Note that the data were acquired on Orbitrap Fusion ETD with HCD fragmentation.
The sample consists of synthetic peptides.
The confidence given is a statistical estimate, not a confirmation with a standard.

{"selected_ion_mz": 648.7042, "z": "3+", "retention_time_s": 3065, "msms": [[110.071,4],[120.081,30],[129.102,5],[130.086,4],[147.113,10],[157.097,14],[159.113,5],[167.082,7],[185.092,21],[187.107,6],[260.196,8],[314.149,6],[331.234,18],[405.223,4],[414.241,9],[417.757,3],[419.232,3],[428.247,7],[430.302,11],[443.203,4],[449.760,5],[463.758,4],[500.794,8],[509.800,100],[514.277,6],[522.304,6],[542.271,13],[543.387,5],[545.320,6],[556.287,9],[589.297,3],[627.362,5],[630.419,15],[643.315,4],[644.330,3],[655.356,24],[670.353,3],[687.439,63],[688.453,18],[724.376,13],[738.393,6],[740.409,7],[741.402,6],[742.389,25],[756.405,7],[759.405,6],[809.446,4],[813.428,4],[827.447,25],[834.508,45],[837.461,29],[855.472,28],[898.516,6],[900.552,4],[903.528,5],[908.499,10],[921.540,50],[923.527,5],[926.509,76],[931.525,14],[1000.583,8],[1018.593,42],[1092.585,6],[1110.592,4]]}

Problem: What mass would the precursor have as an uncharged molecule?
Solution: With 1.00728 as the proton mass, (m/z − 1.00728) × 3 = 1943.091 Da.

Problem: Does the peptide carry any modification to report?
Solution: Nope.

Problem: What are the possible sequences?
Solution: VSFAHLSLAPSFGSLVALK
Chance of being right: 0.99

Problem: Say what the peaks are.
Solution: imm H = 110.071, imm F = 120.081, y1-H2O+ = 129.102, y1-NH3+ = 130.086, y1+ = 147.113, int PS-CO = 157.097, a2+ = 159.113, int PS-H2O = 167.082, int PS = 185.092, b2+ = 187.107, y2+ = 260.196, y3+ = 331.234, y8++ = 417.757, b8-H2O++ = 419.232, y4+ = 430.302, int SFAH = 443.203, b9++ = 463.758, y10-H2O++ = 500.794, y10++ = 509.800, a5+ = 514.277, b5+ = 542.271, y5+ = 543.387, y11++ = 545.320, int PSFGSL = 589.297, a6+ = 627.362, y6+ = 630.419, b6+ = 655.356, y7+ = 687.439, y7+ iso1 = 688.453, b7-H2O+ = 724.376, b7+ = 742.389, y8+ = 834.508, b8-H2O+ = 837.461, b8+ = 855.472, a9+ = 898.516, y9-H2O+ = 903.528, b9-H2O+ = 908.499, y9+ = 921.540, b9+ = 926.509, y10-H2O+ = 1000.583, y10+ = 1018.593, b11-H2O+ = 1092.585, b11+ = 1110.592